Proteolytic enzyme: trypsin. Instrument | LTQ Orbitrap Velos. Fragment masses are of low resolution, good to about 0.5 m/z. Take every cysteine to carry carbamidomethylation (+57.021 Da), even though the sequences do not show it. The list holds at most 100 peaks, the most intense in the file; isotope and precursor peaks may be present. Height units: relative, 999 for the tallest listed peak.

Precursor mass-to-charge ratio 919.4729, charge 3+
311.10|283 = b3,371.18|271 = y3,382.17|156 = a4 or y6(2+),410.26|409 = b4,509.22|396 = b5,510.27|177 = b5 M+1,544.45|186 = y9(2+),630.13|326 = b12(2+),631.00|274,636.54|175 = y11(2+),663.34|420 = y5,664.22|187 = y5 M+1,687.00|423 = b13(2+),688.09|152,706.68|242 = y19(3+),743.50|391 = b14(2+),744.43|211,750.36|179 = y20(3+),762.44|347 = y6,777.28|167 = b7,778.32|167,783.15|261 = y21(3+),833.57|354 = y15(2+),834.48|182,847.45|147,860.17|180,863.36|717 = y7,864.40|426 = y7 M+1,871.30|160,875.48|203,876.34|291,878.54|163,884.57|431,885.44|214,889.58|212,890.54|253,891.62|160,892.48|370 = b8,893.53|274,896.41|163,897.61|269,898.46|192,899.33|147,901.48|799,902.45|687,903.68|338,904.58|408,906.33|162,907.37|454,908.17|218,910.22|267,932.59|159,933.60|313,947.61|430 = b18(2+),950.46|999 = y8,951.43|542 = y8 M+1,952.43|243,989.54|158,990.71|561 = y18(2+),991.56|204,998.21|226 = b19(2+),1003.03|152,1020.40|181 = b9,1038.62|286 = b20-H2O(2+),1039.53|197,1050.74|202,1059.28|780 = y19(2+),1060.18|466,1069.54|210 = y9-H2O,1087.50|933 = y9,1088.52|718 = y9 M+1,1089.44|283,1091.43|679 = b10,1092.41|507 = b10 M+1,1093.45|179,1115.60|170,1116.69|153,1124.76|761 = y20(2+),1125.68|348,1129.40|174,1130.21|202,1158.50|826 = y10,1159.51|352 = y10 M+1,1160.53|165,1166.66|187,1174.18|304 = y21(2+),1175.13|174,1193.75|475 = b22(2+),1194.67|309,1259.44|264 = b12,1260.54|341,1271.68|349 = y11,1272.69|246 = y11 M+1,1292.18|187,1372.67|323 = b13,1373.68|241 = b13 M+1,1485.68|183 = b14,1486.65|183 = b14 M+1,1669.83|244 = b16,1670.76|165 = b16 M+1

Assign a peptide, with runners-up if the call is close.
(-17.03)-QAQVVMHDQAPALIIAHSTVYEPVR, 99%